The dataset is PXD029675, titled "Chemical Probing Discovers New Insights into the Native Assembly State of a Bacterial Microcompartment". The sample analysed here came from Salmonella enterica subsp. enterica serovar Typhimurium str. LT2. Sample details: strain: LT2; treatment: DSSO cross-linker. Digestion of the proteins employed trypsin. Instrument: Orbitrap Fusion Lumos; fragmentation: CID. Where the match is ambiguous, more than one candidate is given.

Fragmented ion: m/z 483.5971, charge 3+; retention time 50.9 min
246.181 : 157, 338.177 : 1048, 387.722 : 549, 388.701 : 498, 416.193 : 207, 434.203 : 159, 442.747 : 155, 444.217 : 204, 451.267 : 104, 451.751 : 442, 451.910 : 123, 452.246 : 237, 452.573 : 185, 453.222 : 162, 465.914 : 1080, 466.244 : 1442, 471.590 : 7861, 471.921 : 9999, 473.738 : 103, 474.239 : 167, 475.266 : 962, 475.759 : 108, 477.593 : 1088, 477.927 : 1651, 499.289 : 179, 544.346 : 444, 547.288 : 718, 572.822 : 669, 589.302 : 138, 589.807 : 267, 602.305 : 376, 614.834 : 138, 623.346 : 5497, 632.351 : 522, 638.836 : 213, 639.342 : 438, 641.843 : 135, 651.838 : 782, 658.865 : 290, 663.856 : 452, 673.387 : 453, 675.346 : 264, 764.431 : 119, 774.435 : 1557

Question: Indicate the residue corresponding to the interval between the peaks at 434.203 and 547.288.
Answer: A difference of 113.085 is observed; it matches leucine or isoleucine (L/I), residue mass 113.084.

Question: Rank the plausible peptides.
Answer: NATFIQTENALVK - secure

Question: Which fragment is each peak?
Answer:
y2	246.181
y5	544.346
y6	673.387
y7	774.435
y7^2	387.722
y8^2	451.751
y11^2	632.351
b4	434.203
b5	547.288
b6	675.346
y8-H2O^2	442.747
y9-H2O^2	499.289
y10-H2O^2	572.822
y11-H2O^2	623.346
y12-H2O^2	658.865
b4-H2O	416.193
p-H2O^3	477.593
p-H2O^3 M+1	477.927